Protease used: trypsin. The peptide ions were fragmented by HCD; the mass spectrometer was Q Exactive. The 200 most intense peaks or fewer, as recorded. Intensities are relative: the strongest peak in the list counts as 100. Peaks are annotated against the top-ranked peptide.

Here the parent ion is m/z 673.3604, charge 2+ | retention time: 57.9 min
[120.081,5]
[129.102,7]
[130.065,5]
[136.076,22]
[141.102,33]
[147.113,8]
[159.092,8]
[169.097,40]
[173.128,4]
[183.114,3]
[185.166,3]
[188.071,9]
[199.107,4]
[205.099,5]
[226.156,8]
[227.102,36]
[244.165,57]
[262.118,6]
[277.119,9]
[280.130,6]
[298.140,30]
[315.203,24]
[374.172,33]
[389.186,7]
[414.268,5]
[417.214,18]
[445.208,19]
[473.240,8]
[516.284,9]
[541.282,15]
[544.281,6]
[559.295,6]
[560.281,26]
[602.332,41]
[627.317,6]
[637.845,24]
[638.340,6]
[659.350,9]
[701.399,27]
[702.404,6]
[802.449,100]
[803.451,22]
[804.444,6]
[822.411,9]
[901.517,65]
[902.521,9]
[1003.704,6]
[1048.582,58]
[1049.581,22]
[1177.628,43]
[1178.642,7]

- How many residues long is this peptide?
  13 residues in total.

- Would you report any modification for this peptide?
  No reportable modification.

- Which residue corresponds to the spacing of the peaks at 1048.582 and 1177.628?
  For a gap of 129.046, the match is glutamate (E), with residue mass 129.043.

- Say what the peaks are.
  147.113 [y1 +K] | 244.165 [y2 +P] | 315.203 [y3 +A] | 414.268 [y4 +V] | 602.332 [y6 +GM] | 701.399 [y7 +V] | 802.449 [y8 +T] | 901.517 [y9 +V] | 1048.582 [y10 +F] | 1177.628 [y11 +E] | 637.845 [y12^2+ +P] | 169.097 [b2 +AP] | 298.140 [b3 +E] | 445.208 [b4 +F] | 544.281 [b5 +V] | 129.102 [y1-H2O] | 226.156 [y2-H2O] | 516.284 [y10-NH3^2+] | 280.130 [b3-H2O] | 627.317 [b6-H2O] | 141.102 [a2] | 417.214 [a4] | 199.107 [internal-PE-CO] | 227.102 [internal-PE] | 277.119 [internal-EF] | 374.172 [internal-PEF] | 389.186 [internal-TVGM] | 473.240 [internal-PEFV] | 120.081 [imm(F)] | 702.404 [y7 isotope] | 803.451 [y8 isotope] | 902.521 [y9 isotope] | 1049.581 [y10 isotope]

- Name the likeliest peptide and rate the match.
  APEFVTVGMVAPK [0.99]

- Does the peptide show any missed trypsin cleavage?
  Missed cleavages: none.

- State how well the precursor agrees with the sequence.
  Since the calculated m/z is 673.3629, the error works out to -3.6 ppm.